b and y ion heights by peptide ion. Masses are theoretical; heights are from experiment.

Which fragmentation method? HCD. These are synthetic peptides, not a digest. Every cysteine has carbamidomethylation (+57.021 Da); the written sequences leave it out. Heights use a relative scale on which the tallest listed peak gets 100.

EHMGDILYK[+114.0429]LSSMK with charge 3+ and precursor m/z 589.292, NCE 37
147.113, 43.0 y1
267.109, 66.0 b2
278.153, 24.0 y2
365.185, 29.0 y3
398.149, 28.0 b3
404.223, 4.0 y6++
452.217, 74.0 y4
455.171, 5.0 b4
485.755, 11.0 y7++
542.297, 3.0 y8++
565.301, 100.0 y5
570.198, 84.0 b5
683.282, 90.0 b6
796.366, 36.0 b7
807.439, 62.0 y6
959.429, 12.0 b8
970.503, 56.0 y7
1083.587, 8.0 y8

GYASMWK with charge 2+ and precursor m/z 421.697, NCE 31
147.113, 16.0 y1
221.092, 41.0 b2
292.129, 4.0 b3
333.192, 67.0 y2
464.233, 17.0 y3
551.265, 43.0 y4
622.302, 100.0 y5

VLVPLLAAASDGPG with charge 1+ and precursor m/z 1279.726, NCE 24
173.092, 1.0 y2
312.228, 2.0 b3
409.281, 2.0 b4
432.173, 2.0 y5
503.210, 4.0 y6
522.365, 7.0 b5
574.247, 14.0 y7
635.449, 34.0 b6
645.284, 18.0 y8
706.486, 48.0 b7
758.368, 13.0 y9
777.523, 71.0 b8
848.560, 100.0 b9
935.592, 30.0 b10
968.505, 75.0 y11
1050.619, 45.0 b11
1067.573, 12.0 y12
1107.641, 63.0 b12
1204.694, 3.0 b13

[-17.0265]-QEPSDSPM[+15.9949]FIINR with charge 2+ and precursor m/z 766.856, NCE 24
175.119, 5.0 y1
289.162, 27.0 y2
338.135, 3.0 b3
402.246, 40.0 y3
425.167, 2.0 b4
453.747, 9.0 y7++
497.263, 5.0 y8++
515.330, 13.0 y4
540.194, 3.0 b5
627.226, 21.0 b6
646.819, 100.0 y11++
662.398, 11.0 y5
809.434, 3.0 y6
871.314, 4.0 b8
906.487, 49.0 y7
993.519, 23.0 y8
1018.382, 4.0 b9
1108.546, 6.0 y9
1131.466, 5.0 b10
1195.578, 4.0 y10
1244.550, 2.0 b11

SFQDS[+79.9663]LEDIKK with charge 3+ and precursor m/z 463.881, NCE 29
147.113, 90.0 y1
194.650, 16.0 y3++
235.108, 81.0 b2
275.208, 52.0 y2
388.292, 51.0 y3
503.319, 86.0 y4
632.361, 100.0 y5
651.802, 11.0 y10++
745.445, 20.0 y6
912.444, 17.0 y7

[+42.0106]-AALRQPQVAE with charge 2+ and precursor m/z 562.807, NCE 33
148.060, 58.0 y1
185.092, 21.0 b2
219.098, 72.0 y2
291.672, 7.0 b5++
298.176, 15.0 b3
318.166, 5.0 y3
340.198, 5.0 b6++
404.227, 14.0 b7++
446.225, 1.0 y4
453.761, 11.0 b8++
454.277, 33.0 b4
543.277, 6.0 y5
582.336, 68.0 b5
679.389, 2.0 b6
807.447, 100.0 b7
827.437, 12.0 y7
906.516, 45.0 b8
940.521, 4.0 y8
977.553, 12.0 b9
1011.558, 3.0 y9